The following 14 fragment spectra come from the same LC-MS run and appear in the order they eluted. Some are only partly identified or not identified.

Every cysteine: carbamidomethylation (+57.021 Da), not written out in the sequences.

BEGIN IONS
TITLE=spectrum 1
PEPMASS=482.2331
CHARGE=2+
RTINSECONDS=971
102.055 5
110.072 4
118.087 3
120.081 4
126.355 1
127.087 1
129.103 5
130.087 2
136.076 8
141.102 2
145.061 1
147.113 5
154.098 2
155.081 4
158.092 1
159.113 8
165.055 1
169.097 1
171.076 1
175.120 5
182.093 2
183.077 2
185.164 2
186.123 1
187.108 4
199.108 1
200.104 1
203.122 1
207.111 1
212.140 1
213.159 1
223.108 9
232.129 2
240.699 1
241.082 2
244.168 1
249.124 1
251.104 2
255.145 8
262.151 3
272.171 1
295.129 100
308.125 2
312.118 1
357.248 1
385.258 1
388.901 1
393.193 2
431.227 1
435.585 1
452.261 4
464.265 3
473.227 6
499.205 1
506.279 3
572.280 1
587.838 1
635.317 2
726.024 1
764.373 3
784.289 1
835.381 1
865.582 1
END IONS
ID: QAEELMSR
Match probability: 90%
Next best: none close
Marked peaks:
mz,ion
473.227,precursor-H2O 2+
102.055,imm E
175.120,y1
262.151,y2
506.279,y4
764.373,y6
635.317,y5
183.077,b2-NH3
393.193,y3
182.093,b2-H2O
312.118,b3-NH3
200.104,b2
158.092,y1-NH3

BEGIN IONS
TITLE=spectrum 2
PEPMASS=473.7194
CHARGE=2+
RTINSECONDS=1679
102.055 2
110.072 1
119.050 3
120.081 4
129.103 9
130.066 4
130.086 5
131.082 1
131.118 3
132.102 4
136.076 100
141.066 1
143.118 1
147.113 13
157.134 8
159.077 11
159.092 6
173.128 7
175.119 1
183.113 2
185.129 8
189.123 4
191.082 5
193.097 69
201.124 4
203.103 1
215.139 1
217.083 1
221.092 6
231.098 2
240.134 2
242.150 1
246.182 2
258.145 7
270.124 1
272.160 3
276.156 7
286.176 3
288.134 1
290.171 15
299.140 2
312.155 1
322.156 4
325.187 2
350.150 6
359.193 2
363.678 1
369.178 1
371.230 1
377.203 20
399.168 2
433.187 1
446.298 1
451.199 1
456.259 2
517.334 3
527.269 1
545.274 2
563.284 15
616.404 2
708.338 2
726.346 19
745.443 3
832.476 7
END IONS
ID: GYYWTEK
Match probability: 99%
Next best: none close
Marked peaks:
mz,ion
136.076,imm Y
193.097,a2
377.203,y3
726.346,y5
563.284,y4
147.113,y1
129.103,y1-H2O
276.156,y2
258.145,y2-H2O
159.092,imm W
221.092,b2
350.150,internal YW
130.086,y1-NH3
322.156,internal YW-CO
359.193,y3-H2O
708.338,y5-H2O
545.274,y4-H2O
102.055,imm E
231.098,internal TE
363.678,y5 2+
451.199,internal YWT
203.103,internal TE-CO
433.187,internal YWT-H2O
288.134,internal WT
270.124,internal WT-H2O

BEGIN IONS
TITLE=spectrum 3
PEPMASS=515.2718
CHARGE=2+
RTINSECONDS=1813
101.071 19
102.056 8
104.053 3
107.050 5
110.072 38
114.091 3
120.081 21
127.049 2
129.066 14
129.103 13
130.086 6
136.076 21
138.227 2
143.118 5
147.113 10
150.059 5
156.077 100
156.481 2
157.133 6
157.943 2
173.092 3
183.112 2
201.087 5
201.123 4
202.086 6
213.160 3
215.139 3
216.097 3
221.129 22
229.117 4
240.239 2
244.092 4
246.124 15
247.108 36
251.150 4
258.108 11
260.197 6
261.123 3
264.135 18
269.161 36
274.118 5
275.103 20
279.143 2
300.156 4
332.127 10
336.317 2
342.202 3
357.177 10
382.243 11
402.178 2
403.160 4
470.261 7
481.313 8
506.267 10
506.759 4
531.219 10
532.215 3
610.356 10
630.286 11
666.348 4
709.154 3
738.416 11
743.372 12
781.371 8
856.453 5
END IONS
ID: QYGAEVILH
Match probability: 99%
Next best: none close
Marked peaks:
mz,ion
156.077,y1
110.072,imm H
269.161,y2
136.076,imm Y
275.103,b2-NH3
101.071,a1
264.135,a2
129.066,internal GA
743.372,b7-H2O
258.108,internal GAE
630.286,b6-H2O
738.416,y7
382.243,y3
332.127,b3-NH3
357.177,internal GAEV
531.219,b5-H2O
506.267,precursor-H2O 2+
610.356,y5
481.313,y4
102.056,imm E
201.087,internal AE
274.118,b2-H2O
856.453,b8-H2O
403.160,b4-NH3
229.117,internal EV
506.759,precursor-NH3 2+
251.150,y2-H2O
201.123,internal EV-CO
300.156,internal AEV
173.092,internal AE-CO
213.160,internal VI
342.202,internal EVI
402.178,b4-H2O

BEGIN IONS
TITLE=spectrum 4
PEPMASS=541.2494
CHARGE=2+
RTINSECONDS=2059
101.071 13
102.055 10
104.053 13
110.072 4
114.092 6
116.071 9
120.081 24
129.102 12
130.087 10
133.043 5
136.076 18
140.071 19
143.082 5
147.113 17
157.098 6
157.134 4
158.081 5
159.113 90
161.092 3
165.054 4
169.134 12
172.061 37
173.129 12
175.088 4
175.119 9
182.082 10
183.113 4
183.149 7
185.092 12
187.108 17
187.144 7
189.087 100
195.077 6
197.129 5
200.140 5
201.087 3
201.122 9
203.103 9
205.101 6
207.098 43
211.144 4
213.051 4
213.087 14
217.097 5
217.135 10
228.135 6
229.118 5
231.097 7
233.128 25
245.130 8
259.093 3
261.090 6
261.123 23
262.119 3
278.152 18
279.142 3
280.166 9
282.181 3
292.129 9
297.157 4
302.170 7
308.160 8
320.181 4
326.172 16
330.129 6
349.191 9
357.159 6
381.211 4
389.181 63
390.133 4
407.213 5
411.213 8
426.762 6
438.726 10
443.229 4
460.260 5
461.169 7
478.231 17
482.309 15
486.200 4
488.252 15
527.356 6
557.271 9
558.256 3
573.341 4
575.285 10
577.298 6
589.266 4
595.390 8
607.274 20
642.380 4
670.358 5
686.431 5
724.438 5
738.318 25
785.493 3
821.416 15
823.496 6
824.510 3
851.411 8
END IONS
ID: ETLMEEAMK
Match probability: 99%
Next best: none close
Marked peaks:
mz,ion
738.318,y6
261.123,y2-NH3
607.274,y5
278.152,y2
478.231,y4
147.113,y1
326.172,b3-H2O
213.087,b2-H2O
104.053,imm M
129.102,y1-H2O
130.087,y1-NH3
102.055,a1
349.191,y3
203.103,a2
851.411,y7
231.097,b2
589.266,y5-H2O

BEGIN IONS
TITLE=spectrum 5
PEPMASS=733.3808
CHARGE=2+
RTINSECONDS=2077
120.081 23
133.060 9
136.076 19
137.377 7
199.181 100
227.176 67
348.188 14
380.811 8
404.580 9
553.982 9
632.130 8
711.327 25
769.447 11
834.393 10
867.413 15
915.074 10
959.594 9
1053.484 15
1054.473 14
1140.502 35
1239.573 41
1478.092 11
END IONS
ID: IIVSGEGVFTDGSGK
Match probability: 90%
Next best: none close
Marked peaks:
mz,ion
199.181,a2
227.176,b2
1239.573,y13
1140.502,y12
711.327,y7
120.081,imm F
1053.484,y11
867.413,y9
348.188,y4

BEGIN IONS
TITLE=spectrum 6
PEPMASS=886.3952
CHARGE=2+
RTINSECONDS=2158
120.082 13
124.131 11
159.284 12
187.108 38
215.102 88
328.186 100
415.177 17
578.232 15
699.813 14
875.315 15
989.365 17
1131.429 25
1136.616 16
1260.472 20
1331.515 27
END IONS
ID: DVLLAEAANCHYHVC
Match probability: 99%
Next best: none close
Marked peaks:
mz,ion
328.186,b3
215.102,b2
187.108,a2
1331.515,y11
1131.429,y9
1260.472,y10
415.177,y3
989.365,y7
875.315,y6
578.232,y4

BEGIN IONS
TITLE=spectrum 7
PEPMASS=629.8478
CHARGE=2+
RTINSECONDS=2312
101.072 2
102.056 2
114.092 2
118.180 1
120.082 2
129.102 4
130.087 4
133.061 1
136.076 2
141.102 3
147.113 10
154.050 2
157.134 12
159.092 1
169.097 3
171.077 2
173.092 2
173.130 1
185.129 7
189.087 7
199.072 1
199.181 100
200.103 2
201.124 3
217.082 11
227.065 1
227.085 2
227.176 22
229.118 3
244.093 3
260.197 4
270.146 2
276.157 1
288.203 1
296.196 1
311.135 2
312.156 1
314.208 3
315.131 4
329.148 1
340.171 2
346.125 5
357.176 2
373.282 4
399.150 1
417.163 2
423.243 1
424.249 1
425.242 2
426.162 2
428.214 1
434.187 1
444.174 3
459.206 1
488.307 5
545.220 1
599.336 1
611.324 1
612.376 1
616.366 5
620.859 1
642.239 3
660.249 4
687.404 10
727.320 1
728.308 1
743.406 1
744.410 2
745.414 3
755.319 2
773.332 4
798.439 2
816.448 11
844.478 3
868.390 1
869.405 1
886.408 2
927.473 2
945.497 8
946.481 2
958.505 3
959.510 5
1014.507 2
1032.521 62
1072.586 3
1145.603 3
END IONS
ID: LISEEAQDLLK
Match probability: 99%
Next best: none close
Marked peaks:
mz,ion
199.181,a2
1032.521,y9
227.176,b2
816.448,y7
217.082,internal SE
687.404,y6
147.113,y1
945.497,y8
189.087,internal SE-CO
346.125,internal SEE
488.307,y4
616.366,y5
260.197,y2
129.102,y1-H2O
315.131,internal AQD
373.282,y3
130.087,y1-NH3
1145.603,y10
314.208,b3
229.118,internal DL
444.174,internal EAQD
201.124,internal IS
244.093,internal QD
886.408,b8
417.163,internal SEEA
1014.507,y9-H2O
311.135,internal EAQ-H2O
357.176,internal QDL
102.056,imm E
927.473,y8-H2O
101.072,imm Q
425.242,b4-H2O
798.439,y7-H2O
200.103,internal AQ
173.130,internal IS-CO
459.206,internal ISEE
199.072,internal SE-H2O
428.214,internal AQDL
599.336,y5-NH3
296.196,b3-H2O
329.148,internal EAQ

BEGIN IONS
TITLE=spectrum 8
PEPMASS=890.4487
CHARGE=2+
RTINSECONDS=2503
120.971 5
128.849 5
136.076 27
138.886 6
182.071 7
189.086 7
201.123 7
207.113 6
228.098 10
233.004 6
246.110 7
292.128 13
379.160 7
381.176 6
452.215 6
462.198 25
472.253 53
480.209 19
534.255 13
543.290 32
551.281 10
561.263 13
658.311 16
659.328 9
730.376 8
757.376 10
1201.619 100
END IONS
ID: TSGYAVPTFVVDAPGGGGK
Match probability: 90%
Next best: none close
Marked peaks:
mz,ion
1201.619,y13
472.253,y6
543.290,y7
136.076,imm Y
462.198,b5-H2O
480.209,b5
658.311,y8
292.128,internal GYA
561.263,b6-H2O
757.376,y9
228.098,b3-H2O
189.086,b2
379.160,internal SGYA
246.110,b3
452.215,a5

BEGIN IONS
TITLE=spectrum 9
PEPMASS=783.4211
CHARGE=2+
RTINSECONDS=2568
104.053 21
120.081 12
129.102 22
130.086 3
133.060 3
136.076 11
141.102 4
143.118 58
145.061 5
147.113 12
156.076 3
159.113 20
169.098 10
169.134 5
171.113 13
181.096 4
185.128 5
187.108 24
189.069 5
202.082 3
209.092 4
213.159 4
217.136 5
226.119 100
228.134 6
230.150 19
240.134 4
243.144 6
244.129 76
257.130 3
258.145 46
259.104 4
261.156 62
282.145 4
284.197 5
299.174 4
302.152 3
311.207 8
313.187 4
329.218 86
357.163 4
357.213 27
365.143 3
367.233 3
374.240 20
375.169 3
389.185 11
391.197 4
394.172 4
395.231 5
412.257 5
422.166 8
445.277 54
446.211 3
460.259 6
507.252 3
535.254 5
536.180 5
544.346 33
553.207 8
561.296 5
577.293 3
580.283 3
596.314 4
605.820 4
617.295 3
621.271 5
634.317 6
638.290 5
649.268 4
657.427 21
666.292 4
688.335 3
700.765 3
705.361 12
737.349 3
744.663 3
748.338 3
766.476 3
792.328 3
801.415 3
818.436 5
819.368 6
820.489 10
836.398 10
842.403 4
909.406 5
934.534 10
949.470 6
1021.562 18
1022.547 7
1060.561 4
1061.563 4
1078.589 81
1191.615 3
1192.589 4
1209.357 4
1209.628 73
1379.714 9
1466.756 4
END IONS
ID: VSGIMGSNYIVAINK
Match probability: 99%
Next best: none close
Marked peaks:
mz,ion
226.119,b3-H2O
329.218,a4
1078.589,y10
244.129,b3
1209.628,y11
261.156,y2
143.118,internal GI-CO
445.277,y4
258.145,internal SGI
544.346,y5
357.213,b4
187.108,b2
129.102,y1-H2O
104.053,imm M
657.427,y6
159.113,a2
374.240,y3
1021.562,y9
171.113,internal GI
147.113,y1
389.185,internal SGIM
136.076,imm Y
169.098,b2-H2O
820.489,y7
934.534,y8
422.166,internal GSNY
243.144,y2-H2O
228.134,internal IN
284.197,internal IVA
189.069,internal MG
145.061,internal SG
185.128,internal AI
909.406,b9
391.197,internal NYI
1466.756,y14
240.134,internal SGI-H2O
1192.589,b12
1061.563,y10-NH3
259.104,internal GSN
213.159,internal IV
596.314,y11-H2O 2+
302.152,internal GIM
130.086,y1-NH3
365.143,internal SNY
1191.615,y11-H2O
202.082,internal SN

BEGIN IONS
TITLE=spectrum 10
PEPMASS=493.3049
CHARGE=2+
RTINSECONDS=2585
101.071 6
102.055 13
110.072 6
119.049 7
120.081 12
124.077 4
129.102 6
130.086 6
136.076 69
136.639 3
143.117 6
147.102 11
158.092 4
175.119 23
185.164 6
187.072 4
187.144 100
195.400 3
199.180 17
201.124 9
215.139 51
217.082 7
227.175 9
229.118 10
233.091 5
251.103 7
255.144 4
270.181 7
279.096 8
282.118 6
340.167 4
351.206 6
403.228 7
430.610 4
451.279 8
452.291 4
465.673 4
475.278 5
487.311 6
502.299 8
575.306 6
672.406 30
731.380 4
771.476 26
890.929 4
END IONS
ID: TLVGIVLDR
Match probability: 99%
Next best: none close
Marked peaks:
mz,ion
187.144,a2
215.139,b2
672.406,y6
771.476,y7
175.119,y1
229.118,internal LD
201.124,internal LD-CO
502.299,y4
270.181,internal LVG
403.228,y3
158.092,y1-NH3

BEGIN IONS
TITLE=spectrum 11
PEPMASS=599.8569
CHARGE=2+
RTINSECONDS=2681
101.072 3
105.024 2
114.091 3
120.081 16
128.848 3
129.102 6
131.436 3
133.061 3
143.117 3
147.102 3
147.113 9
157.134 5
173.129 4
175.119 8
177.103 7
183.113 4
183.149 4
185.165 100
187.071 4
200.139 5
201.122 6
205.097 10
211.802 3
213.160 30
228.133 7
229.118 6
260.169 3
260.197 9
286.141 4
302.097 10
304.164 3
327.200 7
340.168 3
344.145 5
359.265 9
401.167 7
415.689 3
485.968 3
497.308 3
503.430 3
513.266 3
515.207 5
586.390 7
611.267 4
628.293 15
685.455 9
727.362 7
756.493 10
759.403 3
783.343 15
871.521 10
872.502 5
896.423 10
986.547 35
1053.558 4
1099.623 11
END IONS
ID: VLDDAVNLVLK
Match probability: 99%
Next best: none close
Marked peaks:
mz,ion
185.165,a2
986.547,y9
213.160,b2
1099.623,y10
871.521,y8
302.097,internal DDA
756.493,y7
260.197,y2
685.455,y6
359.265,y3
147.113,y1
228.133,internal NL
327.200,internal VNL
401.167,internal DDAV
586.390,y5
727.362,b7
129.102,y1-H2O
201.122,internal LD-CO
229.118,internal LD
344.145,internal LDD
200.139,internal NL-CO
187.071,internal DA
286.141,internal DAV

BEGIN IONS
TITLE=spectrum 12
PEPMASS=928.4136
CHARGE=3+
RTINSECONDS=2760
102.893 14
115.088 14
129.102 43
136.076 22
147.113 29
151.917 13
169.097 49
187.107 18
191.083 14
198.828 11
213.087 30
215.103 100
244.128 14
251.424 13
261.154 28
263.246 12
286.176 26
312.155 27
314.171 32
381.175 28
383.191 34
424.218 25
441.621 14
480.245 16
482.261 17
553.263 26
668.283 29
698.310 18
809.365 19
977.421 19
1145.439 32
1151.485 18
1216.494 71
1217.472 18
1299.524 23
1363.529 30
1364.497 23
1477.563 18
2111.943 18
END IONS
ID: VDVPAPDVNTNGQIM(+15.99)AW(+31.99)MQDEYNK
Match probability: 30%
Next best: VDVPAPDVNTNGQIM(+15.99)AWM(+31.99)QDEYNK, 10%
Too few site-determining ions to place the modification firmly.
Marked peaks (best match):
mz,ion
215.103,b2
1216.494,y9
169.097,internal PA
129.102,y1-H2O
383.191,internal DVPA
314.171,b3
213.087,internal PD
1363.529,y10
668.283,y5
147.113,y1
381.175,internal PAPD
261.154,y2
312.155,internal DVP
553.263,y4
286.176,a3
424.218,y3
1299.524,y10-CH4SO
136.076,imm Y
1151.485,y19 2+
187.107,a2
482.261,b5
480.245,internal PAPDV
244.128,y2-NH3

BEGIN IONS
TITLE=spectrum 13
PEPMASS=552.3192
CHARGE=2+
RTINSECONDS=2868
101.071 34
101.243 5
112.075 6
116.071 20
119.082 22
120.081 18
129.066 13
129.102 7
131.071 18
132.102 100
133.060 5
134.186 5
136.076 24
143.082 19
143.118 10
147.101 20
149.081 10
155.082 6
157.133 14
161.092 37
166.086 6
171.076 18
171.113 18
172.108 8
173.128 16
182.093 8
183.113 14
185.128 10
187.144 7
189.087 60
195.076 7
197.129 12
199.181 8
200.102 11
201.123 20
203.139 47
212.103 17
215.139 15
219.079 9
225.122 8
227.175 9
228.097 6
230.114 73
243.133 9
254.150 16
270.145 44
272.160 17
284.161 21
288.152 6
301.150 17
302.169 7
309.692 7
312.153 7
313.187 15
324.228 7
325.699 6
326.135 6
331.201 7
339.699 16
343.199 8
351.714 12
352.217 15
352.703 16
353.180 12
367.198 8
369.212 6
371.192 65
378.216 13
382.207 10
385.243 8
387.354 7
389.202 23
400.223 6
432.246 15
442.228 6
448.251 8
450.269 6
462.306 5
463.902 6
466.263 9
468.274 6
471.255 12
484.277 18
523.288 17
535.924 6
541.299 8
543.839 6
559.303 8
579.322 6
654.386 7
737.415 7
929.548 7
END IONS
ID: STVTIGLTQAL
Match probability: 99%
Next best: none close
Marked peaks:
mz,ion
132.102,y1
371.192,b4-H2O
189.087,b2
203.139,y2
270.145,b3-H2O
161.092,a2
101.071,imm Q
389.202,b4
284.161,internal TVT-H2O
171.076,b2-H2O
484.277,b5-H2O
301.150,internal TQA
272.160,internal TIG
254.150,internal TIG-H2O
313.187,y3-H2O
432.246,y4
185.128,y2-H2O
343.199,internal LTQ
541.299,b6-H2O
559.303,b6
385.243,internal TIGL
331.201,y3
302.169,internal TVT
654.386,b7-H2O
288.152,b3

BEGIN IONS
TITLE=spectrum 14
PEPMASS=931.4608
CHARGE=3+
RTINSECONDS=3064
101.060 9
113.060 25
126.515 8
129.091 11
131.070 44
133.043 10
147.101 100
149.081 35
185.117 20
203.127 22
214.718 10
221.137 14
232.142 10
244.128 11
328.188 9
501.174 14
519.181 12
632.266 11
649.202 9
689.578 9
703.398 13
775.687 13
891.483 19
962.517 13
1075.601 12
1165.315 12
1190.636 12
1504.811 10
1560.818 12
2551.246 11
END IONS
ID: GDCSVIPFPTSEQLADIATSAAETAIK
Match probability: 90%
Next best: none close
Marked peaks:
mz,ion
891.483,y9
501.174,b5-H2O
703.398,y7
962.517,y10
519.181,b5
1190.636,y12
1075.601,y11
632.266,b6
133.043,imm C(cam)

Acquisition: The protease used was trypsin. The instrument in this experiment was Q Exactive HF; ions were fragmented by HCD.